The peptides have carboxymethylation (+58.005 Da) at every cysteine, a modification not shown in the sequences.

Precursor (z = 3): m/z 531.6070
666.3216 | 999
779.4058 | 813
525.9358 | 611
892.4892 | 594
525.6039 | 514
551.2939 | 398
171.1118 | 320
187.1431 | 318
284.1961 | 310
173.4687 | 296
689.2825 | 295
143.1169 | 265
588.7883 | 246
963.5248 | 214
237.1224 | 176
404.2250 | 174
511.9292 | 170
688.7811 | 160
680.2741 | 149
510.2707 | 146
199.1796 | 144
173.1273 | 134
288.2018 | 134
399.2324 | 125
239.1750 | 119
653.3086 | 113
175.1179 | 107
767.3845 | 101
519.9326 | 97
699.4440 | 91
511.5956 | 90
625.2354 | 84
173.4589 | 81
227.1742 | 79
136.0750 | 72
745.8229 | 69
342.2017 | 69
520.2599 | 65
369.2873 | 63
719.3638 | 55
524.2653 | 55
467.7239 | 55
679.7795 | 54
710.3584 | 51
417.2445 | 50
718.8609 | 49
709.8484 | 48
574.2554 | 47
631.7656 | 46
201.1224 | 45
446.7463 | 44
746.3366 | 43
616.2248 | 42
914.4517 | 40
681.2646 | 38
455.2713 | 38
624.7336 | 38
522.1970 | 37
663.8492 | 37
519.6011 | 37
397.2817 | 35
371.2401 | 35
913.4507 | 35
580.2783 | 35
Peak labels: -
Best candidate: not identified
Observed mass: 1591.799 Da

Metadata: Material from Sus scrofa was analysed. Digestion was done with trypsin. The spectra were recorded on Orbitrap Fusion.